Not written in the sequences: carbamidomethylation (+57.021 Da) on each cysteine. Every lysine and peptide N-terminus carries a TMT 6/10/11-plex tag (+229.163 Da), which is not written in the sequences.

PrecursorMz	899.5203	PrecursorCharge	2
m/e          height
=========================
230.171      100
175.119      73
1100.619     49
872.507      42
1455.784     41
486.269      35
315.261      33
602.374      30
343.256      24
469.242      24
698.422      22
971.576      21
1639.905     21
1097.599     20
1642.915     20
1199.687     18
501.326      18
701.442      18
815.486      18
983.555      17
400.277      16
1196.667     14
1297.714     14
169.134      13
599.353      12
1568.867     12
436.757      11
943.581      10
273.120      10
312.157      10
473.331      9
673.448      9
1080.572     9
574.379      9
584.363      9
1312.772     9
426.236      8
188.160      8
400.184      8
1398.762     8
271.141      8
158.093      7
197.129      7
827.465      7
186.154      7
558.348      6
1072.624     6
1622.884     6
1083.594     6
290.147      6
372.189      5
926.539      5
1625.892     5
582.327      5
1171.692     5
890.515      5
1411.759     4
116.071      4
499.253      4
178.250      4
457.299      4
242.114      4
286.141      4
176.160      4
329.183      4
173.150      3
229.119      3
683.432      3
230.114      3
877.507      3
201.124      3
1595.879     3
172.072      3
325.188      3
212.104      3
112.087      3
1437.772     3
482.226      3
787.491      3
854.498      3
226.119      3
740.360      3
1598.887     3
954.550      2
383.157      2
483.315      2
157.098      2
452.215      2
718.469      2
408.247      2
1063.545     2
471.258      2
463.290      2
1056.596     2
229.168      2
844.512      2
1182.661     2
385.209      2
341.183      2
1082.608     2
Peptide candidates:
1. IGTTVNGVEVLPVDR | near certain, 99%
Mods: only the fixed ones; Calculated monoisotopic mass: 1797.0199 Da; Error: +3.4 ppm; Explained intensity: 83%; Bond coverage: 13 of 14; Species: Desulfitobacterium hafniense
Peak identities:
112.09	imm(R-NH3)
157.10	internal-GV
158.09	y1-NH3+
169.13	internal-PV-CO
172.07	internal-NG
175.12	y1+
197.13	internal-PV
201.12	internal-TV
229.12	internal-VE
230.17	intact tag
271.14	internal-VNG
273.12	y2-NH3+
286.14	internal-GVE
290.15	y2+
312.16	internal-PVD
315.26	a1+
343.26	b1+
372.19	y3-NH3+
385.21	internal-GVEV
400.18	internal-NGVE
400.28	b2+
469.24	y4-NH3+
473.33	a3+
483.32	b3-H2O+
486.27	y4+
501.33	b3+
574.38	a4+
582.33	y5-NH3+
584.36	b4-H2O+
599.35	y5+
602.37	b4+
673.45	a5+
683.43	b5-H2O+
698.42	y6+
701.44	b5+
787.49	a6+
815.49	b6+
827.47	y7+
844.51	a7+
854.50	b7-H2O+
872.51	b7+
890.52	precursor-H2O++
926.54	y8+
943.58	a8+
954.55	b8-NH3+
971.58	b8+
983.56	y9+
1072.62	a9+
1080.57	y10-NH3+
1082.61	b9-H2O+
1083.59	b9-NH3+
1097.60	y10+
1100.62	b9+
1171.69	a10+
1182.66	b10-NH3+
1196.67	y11+
1199.69	b10+
1297.71	y12+
1312.77	b11+
1398.76	y13+
1437.77	y14-H2O+
1455.78	y14+

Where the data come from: organism=Desulfitobacterium hafniense DCB-2. Conditions of this sample: strain: DCB-2; material: cells; extract: OFF-Gel peptide fraction; fraction: 01. Peptides were produced with trypsin as the protease. Mass spectrometer Orbitrap Fusion Lumos, fragmentation HCD.